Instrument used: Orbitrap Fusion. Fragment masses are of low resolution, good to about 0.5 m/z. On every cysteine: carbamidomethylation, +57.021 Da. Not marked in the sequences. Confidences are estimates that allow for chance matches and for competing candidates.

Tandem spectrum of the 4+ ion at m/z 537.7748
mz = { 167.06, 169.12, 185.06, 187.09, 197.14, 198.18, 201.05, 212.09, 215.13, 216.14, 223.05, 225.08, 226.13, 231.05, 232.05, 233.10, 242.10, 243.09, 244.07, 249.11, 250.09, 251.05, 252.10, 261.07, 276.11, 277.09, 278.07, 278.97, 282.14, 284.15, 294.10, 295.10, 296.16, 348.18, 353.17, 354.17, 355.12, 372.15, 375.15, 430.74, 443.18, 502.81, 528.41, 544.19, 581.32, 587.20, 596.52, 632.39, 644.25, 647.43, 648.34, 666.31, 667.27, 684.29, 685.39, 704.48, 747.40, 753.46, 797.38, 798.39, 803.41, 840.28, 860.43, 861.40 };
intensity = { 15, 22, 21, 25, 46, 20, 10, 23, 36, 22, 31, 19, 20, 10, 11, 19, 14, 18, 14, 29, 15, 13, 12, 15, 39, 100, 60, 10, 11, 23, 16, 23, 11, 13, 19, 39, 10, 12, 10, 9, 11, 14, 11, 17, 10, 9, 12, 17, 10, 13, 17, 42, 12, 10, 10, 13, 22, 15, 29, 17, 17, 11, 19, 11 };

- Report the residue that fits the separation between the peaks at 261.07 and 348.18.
  The gap comes to 87.11. The residue that fits is serine (S), residue mass 87.03.

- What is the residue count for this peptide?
  The peptide has 18 residues.

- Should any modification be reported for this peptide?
  Yes; a heavy SILAC label on K18.

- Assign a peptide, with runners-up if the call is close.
  1. FLSPVVPNYDNVHPNYHK[+8.0142] (confidence 99%)

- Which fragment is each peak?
  a2: 233.10
b2: 261.07
b3: 348.18
b5: 544.19
y5: 666.31
y5+i: 667.27
y12^2: 753.46
y6: 803.41

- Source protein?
  Eukaryotic translation initiation factor 3 subunit L (EIF3L, Q9Y262), residues 420 to 437.